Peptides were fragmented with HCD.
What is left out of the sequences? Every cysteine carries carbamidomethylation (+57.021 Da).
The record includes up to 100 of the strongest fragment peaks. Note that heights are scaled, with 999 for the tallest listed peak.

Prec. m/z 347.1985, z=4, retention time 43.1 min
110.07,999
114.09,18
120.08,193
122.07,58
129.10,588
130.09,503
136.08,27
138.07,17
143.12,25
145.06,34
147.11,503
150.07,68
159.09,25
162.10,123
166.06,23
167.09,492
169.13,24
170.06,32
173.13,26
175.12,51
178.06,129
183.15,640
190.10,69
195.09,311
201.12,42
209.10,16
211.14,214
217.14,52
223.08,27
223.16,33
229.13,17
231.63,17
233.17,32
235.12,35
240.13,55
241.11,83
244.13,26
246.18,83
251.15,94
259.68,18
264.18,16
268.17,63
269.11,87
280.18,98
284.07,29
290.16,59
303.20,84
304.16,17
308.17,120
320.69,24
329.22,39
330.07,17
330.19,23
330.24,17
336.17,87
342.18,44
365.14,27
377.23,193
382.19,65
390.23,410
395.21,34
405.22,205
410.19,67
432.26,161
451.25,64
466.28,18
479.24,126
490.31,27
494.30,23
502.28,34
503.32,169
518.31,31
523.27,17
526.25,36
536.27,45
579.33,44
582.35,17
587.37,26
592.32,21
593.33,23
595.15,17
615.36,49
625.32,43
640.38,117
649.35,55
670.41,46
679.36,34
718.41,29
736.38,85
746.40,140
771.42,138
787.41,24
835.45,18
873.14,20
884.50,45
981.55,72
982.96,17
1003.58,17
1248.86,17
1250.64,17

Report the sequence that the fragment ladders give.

The precursor at m/z 347.1985 with charge 4+ has a neutral mass of 1384.765 Da.

Reading the y ions from the C-terminus, with water plus a proton (19.018) as the start:
y1 147.11: +128.09 = K
y2 246.18: +99.07 = V
y3 303.20: +57.02 = G
y4 390.23: +87.03 = S
y5 503.32: +113.09 = L/I
y6 640.38: +137.06 = H
y7 771.42: +131.04 = M
y8 884.50: +113.08 = L/I
y9 981.55: +97.05 = P
Intact peptide (MH+) less the final y ion: 404.22 = an unread stretch

b ladder as read from the N-terminus, with a proton (1.007) as the base:
b2 211.14: +210.13 = a gap that could be L/I + P
b3 268.17: +57.03 = G
b4 405.22: +137.05 = H
b5 502.28: +97.06 = P
b6 615.36: +113.08 = L/I
b7 746.40: +131.04 = M

These singly charged ions give only part of the sequence: (210.13 Da)GHPLMHLSGVK. I and L are not distinguished.

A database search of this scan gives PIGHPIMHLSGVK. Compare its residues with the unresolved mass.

210.13 = PI (calculated 210.137)
The peptide's calculated mass is 1384.765 Da.

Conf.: 99%
Fragment matches:
110.07	imm H
129.10	y1-H2O
130.09	y1-NH3
145.06	internal SG
147.11	y1
167.09	internal GH-CO
173.13	internal LS-CO
183.15	a2
195.09	internal GH
201.12	internal LS
211.14	b2
223.16	internal HL-CO
235.12	internal HP
241.11	internal MH-CO
244.13	internal SGV
246.18	y2
251.15	internal HL
268.17	b3
269.11	internal MH
303.20	y3
308.17	internal IGH
320.69	y6++
342.18	internal PIM
377.23	a4
382.19	internal IMH
390.23	y4
395.21	internal HLSG
405.22	b4
479.24	internal HPIM
502.28	b5
503.32	y5
587.37	a6
592.32	internal PIMHL
615.36	b6
640.38	y6
679.36	internal PIMHLS
718.41	a7
746.40	b7
771.42	y7
884.50	y8
981.55	y9